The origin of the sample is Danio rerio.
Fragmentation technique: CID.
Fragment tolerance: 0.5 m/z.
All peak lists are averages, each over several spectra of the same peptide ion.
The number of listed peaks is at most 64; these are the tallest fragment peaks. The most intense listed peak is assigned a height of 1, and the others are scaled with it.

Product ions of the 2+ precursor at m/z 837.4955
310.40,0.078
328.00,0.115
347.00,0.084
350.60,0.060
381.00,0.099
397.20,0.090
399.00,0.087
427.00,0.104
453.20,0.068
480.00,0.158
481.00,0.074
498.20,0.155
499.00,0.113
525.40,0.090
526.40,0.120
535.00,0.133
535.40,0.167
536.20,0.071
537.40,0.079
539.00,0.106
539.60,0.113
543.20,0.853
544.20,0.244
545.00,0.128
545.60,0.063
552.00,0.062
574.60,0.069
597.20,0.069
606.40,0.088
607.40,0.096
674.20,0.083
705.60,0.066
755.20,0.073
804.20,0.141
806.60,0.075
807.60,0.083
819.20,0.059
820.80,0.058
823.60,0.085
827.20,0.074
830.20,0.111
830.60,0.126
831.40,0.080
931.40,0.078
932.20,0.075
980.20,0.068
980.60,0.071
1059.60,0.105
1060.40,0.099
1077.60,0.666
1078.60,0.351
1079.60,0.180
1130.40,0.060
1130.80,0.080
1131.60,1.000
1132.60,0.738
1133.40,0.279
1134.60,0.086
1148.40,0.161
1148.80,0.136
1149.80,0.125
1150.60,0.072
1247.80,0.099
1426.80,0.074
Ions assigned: 347.00 y3 +VTK, 543.20 y5 +PV, 755.20 y7 +PD, 980.60 y9 +PK, 1077.60 y10 +P, 539.60 y10++, 1148.40 y11 +A, 1247.80 y12 +V, 674.20 y13++ +V, 328.00 b3 +VVE, 427.00 b4 +V, 526.40 b5 +V, 597.20 b6 +A, 1131.60 b11, 1426.80 b14 +PVV, 525.40 y5-H2O, 1059.60 y10-H2O, 1130.80 y11-H2O, 498.20 a5, 544.20 y5 M+1, 1078.60 y10 M+1, 1132.60 b11 M+1
Top candidate: VVEVVAPPKPDPVVTK, probability 99%
Chemical formula: C78H132N18O22; Calculated monoisotopic mass: 1672.9764 Da; Residues whose order the peaks leave open: V1-E3, P8-K9, P10-D11, P12-V13, T15-K16